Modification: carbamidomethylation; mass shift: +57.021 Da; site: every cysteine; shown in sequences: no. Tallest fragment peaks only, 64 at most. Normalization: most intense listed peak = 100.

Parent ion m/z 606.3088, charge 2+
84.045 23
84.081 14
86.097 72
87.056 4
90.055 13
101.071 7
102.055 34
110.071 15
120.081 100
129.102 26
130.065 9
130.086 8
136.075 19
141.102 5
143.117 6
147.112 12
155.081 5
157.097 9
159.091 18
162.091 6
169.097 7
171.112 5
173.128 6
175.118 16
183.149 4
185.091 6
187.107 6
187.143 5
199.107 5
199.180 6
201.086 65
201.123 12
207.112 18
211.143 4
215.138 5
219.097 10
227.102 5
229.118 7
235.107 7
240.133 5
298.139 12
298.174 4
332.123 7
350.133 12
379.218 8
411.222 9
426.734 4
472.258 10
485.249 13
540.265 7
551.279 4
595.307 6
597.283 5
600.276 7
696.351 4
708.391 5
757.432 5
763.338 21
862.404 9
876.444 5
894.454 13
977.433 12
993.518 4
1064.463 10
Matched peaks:
* 84.045 = imm E-18
* 86.097 = imm L/I
* 90.055 = y1
* 102.055 = imm E
* 157.097 = a2
* 185.091 = b2
* 201.086 = y2-18
* 219.097 = y2
* 298.139 = internal PAE
* 298.174 = b3
* 411.222 = internal LPAE
* 540.265 = internal PAELE
* 595.307 = b6
* 597.283 = internal PAELEG
* 708.391 = b7
* 876.444 = b9-18
* 894.454 = b9
* 993.518 = b10
Match: SPLPAELEGVEA, firm, 99%
Modified residues: none
Molecular formula: C53H86N12O20
Calculated mass: 1210.6081 Da
Share of listed intensity explained: 37%
Backbone bonds with an ion: 7 of 11
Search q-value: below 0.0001
Precursor neutral mass: 1210.603 Da
Likely also present: FSDVYDYFR, 2+, precursor 606.27. Ions: y1 175.118, b2 235.107, b3 350.133, y3 485.249, y4 600.276, y5 763.338, y6 862.404, y7 977.433, y8 1064.463

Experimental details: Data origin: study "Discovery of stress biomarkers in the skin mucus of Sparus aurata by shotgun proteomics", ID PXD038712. The specimen is from Sparus aurata. Proteins were cut into peptides with trypsin. Tandem mass spectra were obtained on Q Exactive.